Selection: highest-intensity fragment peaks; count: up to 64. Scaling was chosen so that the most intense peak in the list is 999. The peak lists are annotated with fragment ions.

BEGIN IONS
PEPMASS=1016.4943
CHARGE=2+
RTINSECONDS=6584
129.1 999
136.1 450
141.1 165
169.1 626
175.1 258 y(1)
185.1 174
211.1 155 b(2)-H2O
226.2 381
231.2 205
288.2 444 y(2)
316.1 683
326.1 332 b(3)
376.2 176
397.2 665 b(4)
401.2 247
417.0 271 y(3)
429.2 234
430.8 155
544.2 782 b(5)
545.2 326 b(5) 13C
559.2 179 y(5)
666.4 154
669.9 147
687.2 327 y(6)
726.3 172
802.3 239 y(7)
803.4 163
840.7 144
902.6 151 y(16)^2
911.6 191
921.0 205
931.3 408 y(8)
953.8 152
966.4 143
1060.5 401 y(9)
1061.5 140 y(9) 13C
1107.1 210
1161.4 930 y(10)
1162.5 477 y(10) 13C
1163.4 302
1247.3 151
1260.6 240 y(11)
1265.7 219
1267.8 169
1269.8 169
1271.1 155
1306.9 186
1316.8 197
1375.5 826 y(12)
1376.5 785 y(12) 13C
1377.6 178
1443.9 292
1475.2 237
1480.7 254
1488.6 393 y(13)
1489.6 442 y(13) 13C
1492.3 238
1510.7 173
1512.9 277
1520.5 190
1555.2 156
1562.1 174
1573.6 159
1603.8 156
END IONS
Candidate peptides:
- (ac)-SVPAFIDVTEEDQAAELR (0.99)
PTMs: acetylation on the N-terminus | Molecular formula: C88H138N22O33 | Calculated mass: 2030.9797 Da | Share of listed intensity explained: 47% | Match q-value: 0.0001 | Neutral mass: 2030.974 Da | Residues the ladder does not order: S1-V2

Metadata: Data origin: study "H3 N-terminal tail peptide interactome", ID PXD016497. The biological material was derived from Xenopus laevis. Sample conditions: material: egg extract; extract: biotinylated H3.3 N-terminal tail peptide pull-down, streptavidin beads. Digested with trypsin. Run on Orbitrap Fusion, fragmented with HCD. The fragment scans are low resolution (about ±0.5 m/z).